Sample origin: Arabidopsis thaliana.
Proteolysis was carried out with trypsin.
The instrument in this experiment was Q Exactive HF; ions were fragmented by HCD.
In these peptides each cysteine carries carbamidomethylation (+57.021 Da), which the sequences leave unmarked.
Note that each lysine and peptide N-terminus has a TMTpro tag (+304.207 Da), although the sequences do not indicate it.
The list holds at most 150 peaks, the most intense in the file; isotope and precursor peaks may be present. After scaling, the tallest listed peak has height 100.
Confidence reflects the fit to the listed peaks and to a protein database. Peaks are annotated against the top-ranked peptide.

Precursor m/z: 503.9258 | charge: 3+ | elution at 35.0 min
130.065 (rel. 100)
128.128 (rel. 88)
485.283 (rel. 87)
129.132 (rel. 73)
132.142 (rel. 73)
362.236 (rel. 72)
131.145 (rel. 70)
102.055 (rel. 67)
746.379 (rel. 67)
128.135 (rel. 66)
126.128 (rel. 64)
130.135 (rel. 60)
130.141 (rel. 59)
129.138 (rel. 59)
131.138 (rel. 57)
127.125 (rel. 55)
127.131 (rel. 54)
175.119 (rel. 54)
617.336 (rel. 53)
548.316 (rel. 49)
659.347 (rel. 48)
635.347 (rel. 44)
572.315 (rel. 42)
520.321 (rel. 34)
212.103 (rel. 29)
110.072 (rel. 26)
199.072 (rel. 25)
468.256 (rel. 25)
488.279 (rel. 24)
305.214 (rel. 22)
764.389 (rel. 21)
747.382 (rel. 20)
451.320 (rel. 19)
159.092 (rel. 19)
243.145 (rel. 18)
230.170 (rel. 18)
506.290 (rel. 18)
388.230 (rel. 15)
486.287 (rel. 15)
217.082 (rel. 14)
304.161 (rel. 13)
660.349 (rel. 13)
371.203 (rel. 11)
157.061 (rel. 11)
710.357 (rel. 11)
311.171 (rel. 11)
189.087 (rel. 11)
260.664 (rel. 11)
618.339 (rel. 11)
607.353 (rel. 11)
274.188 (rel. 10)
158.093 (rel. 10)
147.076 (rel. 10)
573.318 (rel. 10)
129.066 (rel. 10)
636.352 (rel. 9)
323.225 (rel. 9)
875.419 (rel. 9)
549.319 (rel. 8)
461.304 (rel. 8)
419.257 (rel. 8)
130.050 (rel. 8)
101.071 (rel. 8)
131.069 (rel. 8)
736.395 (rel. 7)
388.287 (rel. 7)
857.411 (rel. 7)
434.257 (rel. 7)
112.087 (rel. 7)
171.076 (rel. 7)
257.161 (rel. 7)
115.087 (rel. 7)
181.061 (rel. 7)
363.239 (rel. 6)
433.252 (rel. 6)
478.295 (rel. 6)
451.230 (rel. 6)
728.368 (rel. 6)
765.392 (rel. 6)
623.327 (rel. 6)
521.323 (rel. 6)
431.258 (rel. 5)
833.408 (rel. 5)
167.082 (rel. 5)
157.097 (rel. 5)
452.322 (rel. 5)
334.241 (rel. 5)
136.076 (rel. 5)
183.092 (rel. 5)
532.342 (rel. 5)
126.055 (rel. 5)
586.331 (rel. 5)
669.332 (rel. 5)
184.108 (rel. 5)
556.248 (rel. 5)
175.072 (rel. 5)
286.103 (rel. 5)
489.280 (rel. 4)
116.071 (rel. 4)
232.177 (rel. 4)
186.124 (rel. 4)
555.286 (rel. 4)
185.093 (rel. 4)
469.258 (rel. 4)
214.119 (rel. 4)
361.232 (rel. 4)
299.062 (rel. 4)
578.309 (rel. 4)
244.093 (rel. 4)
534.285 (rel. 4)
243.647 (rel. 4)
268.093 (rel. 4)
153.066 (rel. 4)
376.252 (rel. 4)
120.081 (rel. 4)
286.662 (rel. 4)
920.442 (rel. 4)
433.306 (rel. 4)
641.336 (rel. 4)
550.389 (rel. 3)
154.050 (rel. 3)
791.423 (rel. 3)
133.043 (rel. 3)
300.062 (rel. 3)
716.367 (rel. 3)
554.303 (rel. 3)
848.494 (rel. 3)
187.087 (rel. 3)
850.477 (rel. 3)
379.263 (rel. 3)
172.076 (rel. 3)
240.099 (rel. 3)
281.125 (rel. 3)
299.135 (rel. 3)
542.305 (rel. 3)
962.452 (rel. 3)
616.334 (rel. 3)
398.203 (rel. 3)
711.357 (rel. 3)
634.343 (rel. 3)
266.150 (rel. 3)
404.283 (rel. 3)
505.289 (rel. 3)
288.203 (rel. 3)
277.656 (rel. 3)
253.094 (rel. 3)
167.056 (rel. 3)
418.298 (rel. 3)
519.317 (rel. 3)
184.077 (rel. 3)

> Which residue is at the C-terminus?
Arginine [R].

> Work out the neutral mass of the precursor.
1508.756 Da; that is (m/z − 1.00728) times 3.

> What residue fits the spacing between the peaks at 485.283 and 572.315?
Spacing 87.032 -> serine (S), residue mass 87.032.

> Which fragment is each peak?
102.055 immonium E, 112.087 immonium R-NH3, 126.128 tag reporter, 127.125 tag reporter, 127.131 tag reporter, 128.128 tag reporter, 128.135 tag reporter, 129.132 tag reporter, 129.138 tag reporter, 130.135 tag reporter, 130.141 tag reporter, 131.138 tag reporter, 131.145 tag reporter, 132.142 tag reporter, 147.076 int. SS-CO, 157.061 int. SS-H2O, 157.097 int. SP-CO, 158.093 y1-NH3, 159.092 immonium W, 167.082 int. SP-H2O, 175.072 int. SS, 175.119 y1, 184.108 int. PN-CO, 185.093 int. SP, 186.124 int. NV-CO, 189.087 int. SE-CO, 199.072 int. SE-H2O, 212.103 int. PN, 214.119 int. NV, 217.082 int. SE, 243.145 y4^2, 243.647 y4^2 13C, 257.161 y2-NH3, 274.188 y2, 277.656 y5-H2O^2, 281.125 int. SPN-H2O, 286.662 y5^2, 299.135 int. SPN, 305.214 intact tag, 311.171 int. PNV, 334.241 a1, 362.236 b1, 363.239 b1 13C, 371.203 y3-NH3, 388.230 y3, 398.203 int. SPNV, 468.256 y4-NH3, 469.258 y4-NH3 13C, 485.283 y4, 486.287 y4 13C, 520.321 a2, 521.323 a2 13C, 548.316 b2, 549.319 b2 13C, 554.303 y5-H2O, 555.286 y5-NH3, 572.315 y5, 573.318 y5 13C, 607.353 a3, 617.336 b3-H2O, 618.339 b3-H2O 13C, 635.347 b3, 636.352 b3 13C, 641.336 y6-H2O, 659.347 y6, 660.349 y6 13C, 728.368 y7-H2O, 736.395 a4, 746.379 y7, 747.382 y7 13C, 764.389 b4, 765.392 b4 13C, 833.408 b5-H2O, 857.411 y8-H2O, 875.419 y8, 920.442 b6-H2O, 962.452 y9

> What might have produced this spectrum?
1. GWSESSSPNVR, 99%

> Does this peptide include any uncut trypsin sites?
No, none.

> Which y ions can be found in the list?
y1, y2, y3, y4, y5, y6, y7, y8 and y9.

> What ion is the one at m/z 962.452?
The peak at m/z 962.452 is the ion y9, which here means the last 9 residues (SESSSPNVR), charge 1+.

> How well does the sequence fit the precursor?
Calculated m/z: 503.9254; error: +0.8 ppm.